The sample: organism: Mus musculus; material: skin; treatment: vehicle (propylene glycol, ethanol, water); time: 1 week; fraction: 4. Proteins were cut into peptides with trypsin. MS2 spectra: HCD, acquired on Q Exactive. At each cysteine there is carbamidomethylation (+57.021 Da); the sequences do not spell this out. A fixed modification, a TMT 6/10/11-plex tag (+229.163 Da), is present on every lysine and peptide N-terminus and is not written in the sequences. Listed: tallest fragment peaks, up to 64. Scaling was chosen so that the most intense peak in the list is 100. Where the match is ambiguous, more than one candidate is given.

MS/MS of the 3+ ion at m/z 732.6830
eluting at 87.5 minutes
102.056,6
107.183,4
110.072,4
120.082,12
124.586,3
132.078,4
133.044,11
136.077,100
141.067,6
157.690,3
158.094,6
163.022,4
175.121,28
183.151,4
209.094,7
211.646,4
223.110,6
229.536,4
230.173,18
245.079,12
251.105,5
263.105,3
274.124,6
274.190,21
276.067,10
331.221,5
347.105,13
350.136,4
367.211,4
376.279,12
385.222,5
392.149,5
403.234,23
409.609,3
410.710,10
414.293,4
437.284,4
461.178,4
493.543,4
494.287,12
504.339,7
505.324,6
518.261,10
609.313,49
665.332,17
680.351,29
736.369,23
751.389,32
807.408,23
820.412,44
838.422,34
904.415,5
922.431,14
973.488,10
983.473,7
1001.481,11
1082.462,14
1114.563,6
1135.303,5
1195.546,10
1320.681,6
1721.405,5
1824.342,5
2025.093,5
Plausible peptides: {"TYDAASYLCDAAFDEVR": "secure"}
Formula: C93[13C]4H143N22[15N]O33S
Calculated mass: 2195.0044 Da
Precursor error: +10.4 ppm
Explained intensity: 83%
Cleavages seen: 16 of 16
Source protein: Lamina-associated polypeptide 2, isoforms alpha/zeta (Tmpo, Q61033)
Neutral mass: 2195.027 Da
Residues the ladder does not order: none
Peak identities: 136.08 imm(Y), 609.31 b3, 820.41 b6-H2O, 838.42 b6, 751.39 b5, 680.35 b4, 175.12 y1, 807.41 y7, 736.37 y6, 403.23 y3, 274.19 y2, 230.17 whole tag, 665.33 y5, 1082.46 y9, 922.43 y8, 347.11 CDA internal, 494.29 b2, 245.08 DE internal, 120.08 imm(F), 133.04 imm(C(cam)), 1001.48 b7, 973.49 a7, 1195.55 y10, 276.07 CD internal, 518.26 y4, 983.47 b7-H2O, 158.09 y1-NH3, 1114.56 b8, 102.06 imm(E), 223.11 SY-CO internal, 274.12 LC internal, 392.15 FDE internal, 331.22 b1, 251.11 SY internal, 385.22 y3-H2O, 904.42 y8-H2O, 350.14 YDA internal, 263.11 FD internal